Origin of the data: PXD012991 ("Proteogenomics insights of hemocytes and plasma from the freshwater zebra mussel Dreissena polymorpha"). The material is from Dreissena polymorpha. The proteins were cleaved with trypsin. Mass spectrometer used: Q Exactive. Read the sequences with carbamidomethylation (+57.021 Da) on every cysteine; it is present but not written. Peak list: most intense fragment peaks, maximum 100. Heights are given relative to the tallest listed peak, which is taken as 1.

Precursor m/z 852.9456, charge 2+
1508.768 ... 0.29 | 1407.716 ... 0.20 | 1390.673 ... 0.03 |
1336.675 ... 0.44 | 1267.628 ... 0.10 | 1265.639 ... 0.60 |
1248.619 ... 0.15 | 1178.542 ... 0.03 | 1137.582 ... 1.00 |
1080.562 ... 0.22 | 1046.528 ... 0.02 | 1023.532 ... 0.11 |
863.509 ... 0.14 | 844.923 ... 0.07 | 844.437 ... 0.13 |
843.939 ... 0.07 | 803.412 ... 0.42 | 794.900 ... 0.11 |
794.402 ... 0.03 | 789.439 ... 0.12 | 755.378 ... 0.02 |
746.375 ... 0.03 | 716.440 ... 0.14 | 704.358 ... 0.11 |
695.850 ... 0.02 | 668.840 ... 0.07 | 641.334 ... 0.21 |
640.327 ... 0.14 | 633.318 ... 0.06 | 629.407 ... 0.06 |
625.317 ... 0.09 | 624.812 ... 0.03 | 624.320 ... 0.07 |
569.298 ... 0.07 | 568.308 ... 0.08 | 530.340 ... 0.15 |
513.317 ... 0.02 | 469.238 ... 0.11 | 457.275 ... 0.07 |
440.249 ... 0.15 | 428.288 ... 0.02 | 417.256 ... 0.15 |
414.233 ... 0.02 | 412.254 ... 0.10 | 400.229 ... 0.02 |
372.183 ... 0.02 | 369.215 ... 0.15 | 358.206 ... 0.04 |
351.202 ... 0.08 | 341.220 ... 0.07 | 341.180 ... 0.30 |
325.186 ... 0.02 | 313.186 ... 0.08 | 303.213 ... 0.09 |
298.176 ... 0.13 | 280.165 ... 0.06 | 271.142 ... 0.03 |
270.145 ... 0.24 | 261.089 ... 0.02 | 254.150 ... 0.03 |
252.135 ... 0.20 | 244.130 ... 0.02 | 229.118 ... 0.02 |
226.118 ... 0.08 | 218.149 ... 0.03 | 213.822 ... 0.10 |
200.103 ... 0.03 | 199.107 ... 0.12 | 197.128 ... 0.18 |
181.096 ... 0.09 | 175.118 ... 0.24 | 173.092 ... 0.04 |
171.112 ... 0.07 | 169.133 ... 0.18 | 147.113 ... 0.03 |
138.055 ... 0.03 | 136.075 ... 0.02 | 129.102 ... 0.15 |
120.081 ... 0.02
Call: VPTAAQGGCFSVLNKR, 0.99
Chemical formula: C73H121N23O22S | Precursor error: -0.6 ppm | Explained intensity: 84% | Backbone bonds with an ion: 15 of 15 | Protein: Elongation factor EFG domain-containing protein (DPMN_107684, A0A9D4QL98) | Residues: 19-34
Annotated peaks:
immonium F	120.081
a_2	169.133
int. PT-CO	171.112
int. TA	173.092
y_1	175.118
int. PT-H2O	181.096
b_2	197.128
int. PT	199.107
int. AQ	200.103
int. TAA-H2O	226.118
int. TAA	244.130
int. PTA-H2O	252.135
int. PTA	270.145
int. AAQ	271.142
b_3-H2O	280.165
b_3	298.176
y_2	303.213
int. PTAA	341.180
a_4	341.220
b_4-H2O	351.202
b_4	369.215
y_3-NH3	400.229
a_5	412.254
int. SVLN	414.233
y_3	417.256
b_5	440.249
int. PTAAQ	469.238
y_4-NH3	513.317
y_4	530.340
b_6	568.308
y_10^2	569.298
y_11-H2O^2	624.320
y_11-NH3^2	624.812
y_5	629.407
y_11^2	633.318
y_12^2	668.840
y_13-NH3^2	695.850
y_13^2	704.358
y_6	716.440
y_14-NH3^2	746.375
y_15-H2O^2	794.402
y_15-NH3^2	794.900
y_15^2	803.412
precursor-H2O^2	843.939
precursor-NH3^2	844.437
y_7	863.509
y_8	1023.532
y_9	1080.562
y_10	1137.582
y_11-NH3	1248.619
y_11	1265.639
y_12	1336.675
y_13-NH3	1390.673
y_13	1407.716
y_14	1508.768